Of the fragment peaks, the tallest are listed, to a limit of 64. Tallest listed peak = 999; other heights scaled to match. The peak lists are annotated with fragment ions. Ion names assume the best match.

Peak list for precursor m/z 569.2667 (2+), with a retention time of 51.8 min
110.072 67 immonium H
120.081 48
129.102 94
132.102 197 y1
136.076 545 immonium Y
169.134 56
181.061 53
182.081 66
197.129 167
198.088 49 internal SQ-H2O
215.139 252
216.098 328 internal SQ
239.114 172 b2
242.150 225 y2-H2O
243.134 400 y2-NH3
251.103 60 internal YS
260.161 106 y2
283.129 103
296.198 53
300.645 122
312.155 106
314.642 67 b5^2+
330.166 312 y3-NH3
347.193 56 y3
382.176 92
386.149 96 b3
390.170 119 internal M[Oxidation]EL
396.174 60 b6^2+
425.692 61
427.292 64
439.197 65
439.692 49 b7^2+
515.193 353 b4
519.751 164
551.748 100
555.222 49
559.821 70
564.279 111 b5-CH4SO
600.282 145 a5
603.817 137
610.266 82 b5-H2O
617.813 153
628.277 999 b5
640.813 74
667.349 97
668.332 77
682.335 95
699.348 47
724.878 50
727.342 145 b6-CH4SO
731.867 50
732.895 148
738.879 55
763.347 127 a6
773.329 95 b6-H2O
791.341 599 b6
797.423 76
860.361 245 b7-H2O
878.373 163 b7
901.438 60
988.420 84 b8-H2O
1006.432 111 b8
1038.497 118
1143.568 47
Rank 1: THM[Oxidation]ELYSQL
Certainty: 0.99
Mods: oxidation on M3
Elemental formula: C49H76N12O17S
Monoisotopic mass: 1136.5172 Da
Error: +1.4 ppm
Explained intensity: 67%
Bonds covered: 7 of 8
From protein: Microtubule-actin cross-linking factor 1, isoforms 6/7 (MACF1, O94854)
Location: 2501-2509
Protein's organism: Homo sapiens
Order taken from the database: T1-H2

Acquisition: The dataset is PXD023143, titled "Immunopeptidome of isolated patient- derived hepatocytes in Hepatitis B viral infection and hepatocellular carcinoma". The sample material stems from Homo sapiens. Conditions of this sample: extract: HLA-I bound peptides (immunoprecipitation). Enzyme: none (no digestion step). Instrument: Orbitrap Fusion Lumos (fragmentation by HCD).